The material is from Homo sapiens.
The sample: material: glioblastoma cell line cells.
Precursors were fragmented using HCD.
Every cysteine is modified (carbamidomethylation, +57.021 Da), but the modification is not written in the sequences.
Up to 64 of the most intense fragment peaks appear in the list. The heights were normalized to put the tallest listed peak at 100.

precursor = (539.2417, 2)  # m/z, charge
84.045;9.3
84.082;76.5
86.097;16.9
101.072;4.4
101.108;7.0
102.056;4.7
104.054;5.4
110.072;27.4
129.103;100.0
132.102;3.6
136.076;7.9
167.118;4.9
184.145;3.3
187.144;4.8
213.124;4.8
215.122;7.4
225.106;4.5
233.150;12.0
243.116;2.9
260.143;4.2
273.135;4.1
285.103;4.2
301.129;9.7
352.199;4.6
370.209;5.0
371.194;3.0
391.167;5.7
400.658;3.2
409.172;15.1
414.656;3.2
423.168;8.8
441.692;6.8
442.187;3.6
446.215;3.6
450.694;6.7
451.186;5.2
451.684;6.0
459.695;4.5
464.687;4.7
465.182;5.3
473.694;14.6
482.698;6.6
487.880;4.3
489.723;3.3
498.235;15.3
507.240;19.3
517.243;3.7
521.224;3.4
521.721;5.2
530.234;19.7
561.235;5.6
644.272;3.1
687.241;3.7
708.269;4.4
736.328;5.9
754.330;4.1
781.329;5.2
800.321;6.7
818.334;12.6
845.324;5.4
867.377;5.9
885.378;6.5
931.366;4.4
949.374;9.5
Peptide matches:
1. KMGEDM(ox)HTI, confident
Mods: oxidation on M6 | Mass error: +5.4 ppm | Share of listed intensity explained: 53% | Cleavages seen: 6 of 8 | Protein: Calpain-2 catalytic subunit (CAPN2, P17655) | Residues: 421-429 | Taxon: Homo sapiens | Observed mass: 1076.469 Da
What each peak is:
imm(E-18)	84.045
imm(K-17)	84.082
imm(L/I)	86.097
a1	101.108
imm(E)	102.056
imm(M)	104.054
imm(H)	110.072
y1	132.102
y2	233.150
b2-17	243.116
b2	260.143
y3-18	352.199
y3	370.209
b7-17^2	414.656
b7^2	423.168
b8-18^2	464.687
b8-17^2	465.182
b8^2	473.694
precursor-64^2	507.240
y4	517.243
precursor-18^2	530.234
b5	561.235
b6-64	644.272
b6	708.269
b7-64	781.329
y7-18	800.321
y7	818.334
b7	845.324
y8-64	885.378
y8-18	931.366
y8	949.374